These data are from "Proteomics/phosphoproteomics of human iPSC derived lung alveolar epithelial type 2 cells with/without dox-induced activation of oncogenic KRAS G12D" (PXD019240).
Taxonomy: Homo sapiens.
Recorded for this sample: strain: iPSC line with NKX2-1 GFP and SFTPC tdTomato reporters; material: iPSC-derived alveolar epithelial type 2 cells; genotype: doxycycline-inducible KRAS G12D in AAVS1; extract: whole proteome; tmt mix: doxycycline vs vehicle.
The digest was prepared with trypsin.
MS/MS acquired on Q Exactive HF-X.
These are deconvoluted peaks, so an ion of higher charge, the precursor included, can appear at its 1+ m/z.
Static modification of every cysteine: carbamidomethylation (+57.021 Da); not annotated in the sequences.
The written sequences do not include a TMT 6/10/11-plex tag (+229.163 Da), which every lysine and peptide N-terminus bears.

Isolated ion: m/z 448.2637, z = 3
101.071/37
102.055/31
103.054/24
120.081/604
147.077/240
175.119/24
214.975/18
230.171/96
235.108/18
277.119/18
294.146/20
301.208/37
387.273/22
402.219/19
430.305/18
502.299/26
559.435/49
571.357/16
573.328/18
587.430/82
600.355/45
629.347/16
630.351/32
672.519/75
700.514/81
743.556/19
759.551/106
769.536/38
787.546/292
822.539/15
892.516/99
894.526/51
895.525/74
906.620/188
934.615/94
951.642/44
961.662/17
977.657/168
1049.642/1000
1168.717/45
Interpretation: KLSFDFQ
Estimated probability: 99%
Share of listed intensity explained: 78%; Source protein: Tryptophan--tRNA ligase, cytoplasmic (WARS1, P23381); Residues: 465-471; Organism: Homo sapiens; Observed mass: 1341.769 Da
Fragment matches: imm Q at 101.071; imm F at 120.081; y1 at 147.077; cleaved tag at 230.171; internal-SF at 235.108; y2-17 at 277.119; y2 at 294.146; a1 at 559.435; b1 at 587.430; a2 at 672.519; b2 at 700.514; a3 at 759.551; b3-18 at 769.536; b3 at 787.546; a4 at 906.620; b4 at 934.615; b5 at 1049.642